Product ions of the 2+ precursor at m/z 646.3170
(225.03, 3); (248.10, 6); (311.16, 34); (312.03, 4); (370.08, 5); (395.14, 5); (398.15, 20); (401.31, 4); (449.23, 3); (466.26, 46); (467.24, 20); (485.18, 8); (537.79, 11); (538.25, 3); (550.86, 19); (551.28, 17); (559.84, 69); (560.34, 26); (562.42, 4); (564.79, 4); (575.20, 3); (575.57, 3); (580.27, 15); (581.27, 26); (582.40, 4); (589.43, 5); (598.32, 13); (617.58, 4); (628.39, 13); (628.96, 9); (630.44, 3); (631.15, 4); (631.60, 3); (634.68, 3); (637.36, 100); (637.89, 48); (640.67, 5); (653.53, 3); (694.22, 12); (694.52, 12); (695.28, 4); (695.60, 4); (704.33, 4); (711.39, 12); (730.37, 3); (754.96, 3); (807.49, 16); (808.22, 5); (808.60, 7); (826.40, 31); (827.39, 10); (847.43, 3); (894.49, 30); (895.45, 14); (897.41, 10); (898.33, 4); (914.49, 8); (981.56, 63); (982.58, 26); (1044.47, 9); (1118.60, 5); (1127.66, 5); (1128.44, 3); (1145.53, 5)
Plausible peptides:
1. [Acetyl]-MHSSLLDAFTK 0.99
Modifications: acetylation on the N-terminus | Calculated mass: 1290.6278 Da | Mass error: -6.5 ppm | Intensity explained: 70% | Protein's organism: Prymnesium parvum | Neutral mass: 1290.619 Da | Order taken from the database: none
Labelled peaks: 248.10 = y2 | 311.16 = b2 | 370.08 = a3 | 398.15 = b3 | 466.26 = y4 | 485.18 = b4 | 550.86 = y10-18^2 | 559.84 = y10^2 | 580.27 = b5-18 | 581.27 = y5 | 582.40 = y5 M+1 | 598.32 = b5 | 637.36 = prec-18^2 | 694.52 = y6 | 711.39 = b6 | 807.49 = y7 | 826.40 = b7 | 827.39 = b7 M+1 | 894.49 = y8 | 895.45 = y8 M+1 | 897.41 = b8 | 898.33 = b8 M+1 | 981.56 = y9 | 982.58 = y9 M+1 | 1044.47 = b9 | 1118.60 = y10 | 1127.66 = b10-18 | 1145.53 = b10

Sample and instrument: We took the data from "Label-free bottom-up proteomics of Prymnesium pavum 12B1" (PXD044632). Source organism: Prymnesium parvum. The sample: strain: 12B1; material: lyophilized cell pellet; extract: tryptic peptides (urea/SDS lysate). Cleaved with trypsin. Fragmentation by CID; spectra measured on Orbitrap Fusion. Expect fragment mass errors of up to 0.5 m/z.